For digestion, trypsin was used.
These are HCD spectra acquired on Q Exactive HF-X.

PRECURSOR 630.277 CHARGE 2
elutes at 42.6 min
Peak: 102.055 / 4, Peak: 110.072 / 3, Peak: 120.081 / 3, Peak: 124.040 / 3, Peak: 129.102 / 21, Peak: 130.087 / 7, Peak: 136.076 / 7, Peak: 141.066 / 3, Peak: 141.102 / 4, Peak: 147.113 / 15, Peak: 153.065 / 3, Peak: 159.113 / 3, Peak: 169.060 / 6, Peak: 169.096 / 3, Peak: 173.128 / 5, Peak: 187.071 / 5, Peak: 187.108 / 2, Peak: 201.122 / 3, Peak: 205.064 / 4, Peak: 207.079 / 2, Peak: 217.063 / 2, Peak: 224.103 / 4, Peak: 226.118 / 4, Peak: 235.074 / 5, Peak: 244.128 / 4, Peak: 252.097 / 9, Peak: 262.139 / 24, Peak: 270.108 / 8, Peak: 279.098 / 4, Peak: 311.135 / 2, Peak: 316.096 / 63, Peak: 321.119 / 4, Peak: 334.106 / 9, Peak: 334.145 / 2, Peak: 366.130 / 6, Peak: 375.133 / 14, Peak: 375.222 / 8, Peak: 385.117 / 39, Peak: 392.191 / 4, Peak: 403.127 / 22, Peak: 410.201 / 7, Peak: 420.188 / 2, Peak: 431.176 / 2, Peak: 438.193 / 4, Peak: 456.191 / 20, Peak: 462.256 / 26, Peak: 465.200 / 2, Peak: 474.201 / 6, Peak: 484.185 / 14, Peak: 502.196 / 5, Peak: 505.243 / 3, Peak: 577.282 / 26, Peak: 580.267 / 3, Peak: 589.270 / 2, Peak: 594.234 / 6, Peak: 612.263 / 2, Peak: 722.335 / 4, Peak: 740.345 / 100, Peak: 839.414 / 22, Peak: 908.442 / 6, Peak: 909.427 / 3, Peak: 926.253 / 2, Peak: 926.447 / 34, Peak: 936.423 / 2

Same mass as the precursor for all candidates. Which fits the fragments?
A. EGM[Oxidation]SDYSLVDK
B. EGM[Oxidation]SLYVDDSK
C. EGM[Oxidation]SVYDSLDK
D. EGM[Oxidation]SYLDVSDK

(C)
Matched fragment ions of the b and y series: 6 for A, 5 for B, 10 for C and 6 for D.

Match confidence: 0.99
Peak annotations: a1 at 102.055 | y1-H2O at 129.102 | y1-NH3 at 130.087 | immonium Y at 136.076 | y1 at 147.113 | SV-CO internal at 159.113 | b2-H2O at 169.060 | SV-H2O internal at 169.096 | SL-CO internal at 173.128 | b2 at 187.071 | SV internal at 187.108 | SL internal at 201.122 | GM[Oxidation] internal at 205.064 | M[Oxidation]S-CO internal at 207.079 | M[Oxidation]S-H2O internal at 217.063 | M[Oxidation]S internal at 235.074 | y2-H2O at 244.128 | y2 at 262.139 | b3-CH4SO at 270.108 | YD internal at 279.098 | b3-H2O at 316.096 | b3 at 334.106 | M[Oxidation]SV internal at 334.145 | YDS internal at 366.130 | y3 at 375.222 | b4-H2O at 403.127 | DSLD internal at 431.176 | y4 at 462.256 | SVYD internal at 465.200 | b5-H2O at 502.196 | y5 at 577.282 | y6-H2O at 722.335 | y6 at 740.345 | y7 at 839.414 | y8-H2O at 908.442 | y8-NH3 at 909.427 | y8 at 926.447